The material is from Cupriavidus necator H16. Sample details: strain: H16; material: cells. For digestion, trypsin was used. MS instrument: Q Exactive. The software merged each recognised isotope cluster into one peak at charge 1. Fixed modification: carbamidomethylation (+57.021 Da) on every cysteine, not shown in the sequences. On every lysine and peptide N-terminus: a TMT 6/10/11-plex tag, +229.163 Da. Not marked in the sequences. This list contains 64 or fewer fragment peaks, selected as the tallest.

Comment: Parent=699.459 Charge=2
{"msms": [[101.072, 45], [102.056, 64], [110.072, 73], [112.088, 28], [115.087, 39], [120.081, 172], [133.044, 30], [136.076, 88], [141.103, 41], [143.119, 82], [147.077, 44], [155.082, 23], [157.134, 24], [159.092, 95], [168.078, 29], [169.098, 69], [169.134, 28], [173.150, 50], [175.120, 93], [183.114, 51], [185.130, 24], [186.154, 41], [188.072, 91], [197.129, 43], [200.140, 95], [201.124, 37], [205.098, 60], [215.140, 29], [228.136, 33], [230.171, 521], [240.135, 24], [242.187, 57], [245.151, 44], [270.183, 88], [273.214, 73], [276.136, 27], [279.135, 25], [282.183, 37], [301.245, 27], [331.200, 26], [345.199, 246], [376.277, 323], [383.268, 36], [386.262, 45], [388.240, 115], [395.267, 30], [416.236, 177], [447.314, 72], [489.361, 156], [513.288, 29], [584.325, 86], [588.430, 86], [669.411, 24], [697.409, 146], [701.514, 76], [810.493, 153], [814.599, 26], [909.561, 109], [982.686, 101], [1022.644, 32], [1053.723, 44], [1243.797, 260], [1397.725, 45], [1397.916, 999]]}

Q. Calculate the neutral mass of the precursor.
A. Take the m/z, subtract 1.00728, multiply what remains by 2, and you get 1396.903 Da.

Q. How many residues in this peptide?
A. Length: 9 residues.

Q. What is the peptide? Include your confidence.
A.
* DAPALLVLK (confidence 99%)

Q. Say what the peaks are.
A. 230.171 [whole tag] | 240.135 [APA internal] | 282.183 [PAL internal] | 345.199 [b1] | 376.277 [y1] | 388.240 [a2] | 395.267 [PALL internal] | 416.236 [b2] | 489.361 [y2] | 513.288 [b3] | 584.325 [b4] | 588.430 [y3] | 669.411 [a5] | 697.409 [b5] | 701.514 [y4] | 810.493 [b6] | 814.599 [y5] | 909.561 [b7] | 982.686 [y7] | 1022.644 [b8] | 1053.723 [y8] | 1397.916 [precursor]

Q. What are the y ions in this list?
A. y1, y2, y3, y4, y5, y7 and y8.

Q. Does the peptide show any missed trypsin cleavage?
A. No, none.

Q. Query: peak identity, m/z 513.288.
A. The signal at m/z 513.288 corresponds to b3, namely the first 3 residues (DAP), charge 1+.

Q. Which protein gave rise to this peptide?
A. fructose-bisphosphatase (PHG027, Q7WXT9), residues 168 to 176.